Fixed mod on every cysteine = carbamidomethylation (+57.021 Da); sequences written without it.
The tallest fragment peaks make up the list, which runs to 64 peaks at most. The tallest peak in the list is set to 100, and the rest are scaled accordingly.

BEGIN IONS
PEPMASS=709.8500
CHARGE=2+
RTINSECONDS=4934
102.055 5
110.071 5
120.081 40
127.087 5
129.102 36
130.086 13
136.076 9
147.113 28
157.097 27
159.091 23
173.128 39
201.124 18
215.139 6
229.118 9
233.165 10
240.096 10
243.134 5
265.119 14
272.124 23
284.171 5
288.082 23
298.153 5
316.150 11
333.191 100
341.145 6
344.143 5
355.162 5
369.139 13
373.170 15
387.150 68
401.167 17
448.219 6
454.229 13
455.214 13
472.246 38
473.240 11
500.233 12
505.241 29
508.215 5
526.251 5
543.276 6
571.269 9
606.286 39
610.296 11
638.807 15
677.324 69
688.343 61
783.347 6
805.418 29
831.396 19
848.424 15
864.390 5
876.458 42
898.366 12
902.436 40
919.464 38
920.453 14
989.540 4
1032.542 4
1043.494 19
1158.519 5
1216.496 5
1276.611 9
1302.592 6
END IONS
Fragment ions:
a2 129.102
y1-NH3 130.086
y1 147.113
b2 157.097
imm. W 159.091
internal DI-CO 201.124
internal DI 229.118
b3 272.124
internal GDD 288.082
y2 333.191
internal DDI 344.143
b4-H2O 369.139
b4 387.150
internal GDDI 401.167
y3 448.219
b5 500.233
y4 505.241
a6 543.276
b6 571.269
y5 606.286
y6 677.324
y7-NH3 831.396
y7 848.424
y8-NH3 902.436
y8 919.464
y9 1032.542
y12-NH3 1302.592
Leading candidate: VGDDIAK[Carbamyl]ATGDWK
Confidence in the match: 99%
Alternative assignments: nothing close
Molecular formula: C61H95N17O22; Calculated mass: 1417.6838 Da; Mass error: +1.2 ppm; Cleavages seen: 11 of 12; Protein's organism: Homo sapiens

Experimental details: Species sampled: Homo sapiens. The sample: strain: LoVo. Protease: trypsin. Frag. method: HCD.